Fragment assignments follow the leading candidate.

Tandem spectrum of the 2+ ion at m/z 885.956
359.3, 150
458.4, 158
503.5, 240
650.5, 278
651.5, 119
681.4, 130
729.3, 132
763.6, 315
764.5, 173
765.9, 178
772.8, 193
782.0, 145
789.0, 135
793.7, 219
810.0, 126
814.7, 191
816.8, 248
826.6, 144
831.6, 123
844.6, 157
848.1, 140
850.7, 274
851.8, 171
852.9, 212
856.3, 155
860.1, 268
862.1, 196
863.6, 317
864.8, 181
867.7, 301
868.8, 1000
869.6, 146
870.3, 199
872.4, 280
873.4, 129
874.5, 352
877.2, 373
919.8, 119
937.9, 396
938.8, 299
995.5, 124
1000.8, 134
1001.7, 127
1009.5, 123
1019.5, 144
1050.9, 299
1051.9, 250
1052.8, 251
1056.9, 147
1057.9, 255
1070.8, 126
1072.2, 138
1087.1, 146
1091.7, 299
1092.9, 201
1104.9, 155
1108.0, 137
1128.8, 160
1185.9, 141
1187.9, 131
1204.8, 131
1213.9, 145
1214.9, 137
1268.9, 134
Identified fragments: 503.5 y4, 650.5 y5, 763.6 y6, 850.7 y7, 937.9 y8, 1050.9 y9, 1213.9 y10, 1268.9 b11, 877.2 parent-H2O^2, 651.5 y5+i, 764.5 y6+i, 851.8 y7+i, 938.8 y8+i, 1051.9 y9+i, 1214.9 y10+i
Top hit: LDQNSYLSSLFSLQR (99%)
Modifications: none
Chemical formula: C78H123N21O26
Calculated mass: 1769.8948 Da
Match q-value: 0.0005
Neutral mass: 1769.897 Da

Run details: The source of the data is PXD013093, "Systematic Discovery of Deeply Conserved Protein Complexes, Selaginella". Biological source: Selaginella moellendorffii. Sample conditions: run type: fraction series; material: green tissue; extract: native protein extract, size exclusion chromatography; fraction: SEC fraction 06. Digestion enzyme: trypsin. MS used: Orbitrap Fusion Lumos. Fragment m/z values are accurate only to about 0.5.